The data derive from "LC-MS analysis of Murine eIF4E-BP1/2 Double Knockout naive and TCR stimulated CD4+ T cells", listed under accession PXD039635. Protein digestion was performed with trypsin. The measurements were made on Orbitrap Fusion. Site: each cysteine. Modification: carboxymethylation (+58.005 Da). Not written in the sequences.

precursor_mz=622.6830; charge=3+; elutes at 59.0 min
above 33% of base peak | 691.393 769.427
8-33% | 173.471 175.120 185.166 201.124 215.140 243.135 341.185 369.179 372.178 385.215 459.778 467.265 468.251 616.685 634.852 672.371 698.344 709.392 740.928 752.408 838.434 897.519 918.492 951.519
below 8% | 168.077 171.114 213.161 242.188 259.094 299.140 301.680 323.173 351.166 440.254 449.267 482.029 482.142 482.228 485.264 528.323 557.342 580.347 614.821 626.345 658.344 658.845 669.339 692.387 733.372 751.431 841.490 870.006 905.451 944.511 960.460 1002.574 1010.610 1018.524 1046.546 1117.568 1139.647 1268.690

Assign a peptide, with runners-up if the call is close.
QGSLVLEELKPGSGPNLK, probability 99%

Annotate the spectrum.
y_5 (528.32), y_7 (672.37), y_8 (769.43), y_8++ (385.22), y_9 (897.52), y_9++ (449.27), y_10 (1010.61), y_11 (1139.65), y_12 (1268.69), y_12++ (634.85), y_13++ (691.39), y_14++ (740.93), y_2-H2O (242.19), y_8-NH3 (752.41), y_9-H2O++ (440.25), b_2-H2O (168.08), b_4-NH3 (369.18), b_5-H2O (467.27), b_5-NH3 (468.25), b_6-H2O (580.35), b_7-H2O (709.39), b_8-H2O (838.43), b_9-H2O (951.52), parent-H2O+++ (616.69), int LV-CO (185.17), int SL (201.12), int LV (213.16), int LE-CO (215.14), int LE (243.14), int EE (259.09), int LEE (372.18), int LEEL (485.26)

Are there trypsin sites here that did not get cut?
Zero.

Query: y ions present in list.
y5, y7, y8, y9, y10, y11, y12, y13 and y14.